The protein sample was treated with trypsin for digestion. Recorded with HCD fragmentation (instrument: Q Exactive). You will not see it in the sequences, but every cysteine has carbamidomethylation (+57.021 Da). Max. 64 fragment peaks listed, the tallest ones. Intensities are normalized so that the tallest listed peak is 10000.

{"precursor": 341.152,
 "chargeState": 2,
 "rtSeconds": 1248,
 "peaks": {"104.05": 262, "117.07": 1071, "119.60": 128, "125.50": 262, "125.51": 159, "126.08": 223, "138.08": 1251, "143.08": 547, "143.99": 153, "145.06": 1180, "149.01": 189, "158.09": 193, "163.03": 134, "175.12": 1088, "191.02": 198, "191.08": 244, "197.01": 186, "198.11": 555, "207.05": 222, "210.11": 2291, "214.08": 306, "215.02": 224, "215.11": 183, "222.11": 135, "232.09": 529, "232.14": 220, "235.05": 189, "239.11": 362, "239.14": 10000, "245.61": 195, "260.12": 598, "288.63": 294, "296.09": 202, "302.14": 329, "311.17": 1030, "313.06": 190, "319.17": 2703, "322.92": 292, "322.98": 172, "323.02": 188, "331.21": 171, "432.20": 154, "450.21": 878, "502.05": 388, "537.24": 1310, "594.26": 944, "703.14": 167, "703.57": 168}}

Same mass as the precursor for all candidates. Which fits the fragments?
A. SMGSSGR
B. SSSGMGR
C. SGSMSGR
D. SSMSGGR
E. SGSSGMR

C - SGSMSGR. Matched b and y ion counts: 4 for A, 3 for B, 8 for C, 3 for D and 6 for E.

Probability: 99%
Peak assignments:
104.05	M immonium
117.07	a2
145.06	b2
158.09	y1-NH3
175.12	y1
214.08	b3-H2O
215.11	y2-NH3
232.09	b3
232.14	y2
260.12	y5-H2O^2
288.63	y6-H2O^2
302.14	y3-NH3
319.17	y3
432.20	y4-H2O
450.21	y4
537.24	y5
594.26	y6